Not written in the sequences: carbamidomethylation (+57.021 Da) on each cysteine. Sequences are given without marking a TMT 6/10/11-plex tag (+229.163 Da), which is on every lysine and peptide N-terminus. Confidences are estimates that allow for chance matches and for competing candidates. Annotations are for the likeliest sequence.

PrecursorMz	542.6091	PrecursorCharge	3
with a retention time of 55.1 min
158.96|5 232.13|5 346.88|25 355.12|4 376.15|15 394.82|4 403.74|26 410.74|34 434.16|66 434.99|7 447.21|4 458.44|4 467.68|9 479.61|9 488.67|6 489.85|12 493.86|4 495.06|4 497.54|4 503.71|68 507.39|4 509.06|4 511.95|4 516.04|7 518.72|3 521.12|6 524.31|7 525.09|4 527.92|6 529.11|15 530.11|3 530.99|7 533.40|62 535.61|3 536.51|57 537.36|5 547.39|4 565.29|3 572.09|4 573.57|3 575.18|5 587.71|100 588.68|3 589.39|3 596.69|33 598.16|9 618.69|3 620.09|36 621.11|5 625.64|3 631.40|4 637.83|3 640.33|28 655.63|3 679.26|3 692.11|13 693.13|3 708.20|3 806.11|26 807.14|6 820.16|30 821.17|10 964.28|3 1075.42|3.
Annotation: 232.13 y2 | 346.88 y3 | 434.16 y4 | 533.40 y5 | 620.09 y6 | 806.11 y7 | 403.74 y7 2+ | 467.68 y8 2+ | 529.11 b3 | 692.11 b4 | 820.16 b5 | 410.74 b5 2+ | 503.71 b6 2+ | 596.69 b8 2+ | 516.04 y5-NH3 | 587.71 b8-H2O 2+ | 640.33 b9 2+ or y11-H2O 2+ | 536.51 precursor-H2O 3+ | 158.96 Imm-W | 434.99 y4 isotope | 530.11 b3 isotope | 621.11 y6 isotope | 693.13 b4 isotope | 807.14 y7 isotope | 821.17 b5 isotope
Candidate peptides:
1. VEAYQWSVSDGR: 0.99
Mods: only the fixed ones
Elemental formula: C69[13C]4H109N18[15N]O23
Precursor error: +0.4 ppm
From protein: Phospholipase A-2-activating protein (Plaa, P27612)
Residues: 362-373
Species: Mus musculus
Order not shown by the fragments: V1-A3, G11-R12

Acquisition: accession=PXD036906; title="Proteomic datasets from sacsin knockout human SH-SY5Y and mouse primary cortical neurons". The sample under study is from Mus musculus. Digestion of the proteins employed trypsin. Peptide fragmentation: CID. The fragment scans are low resolution (about ±0.5 m/z).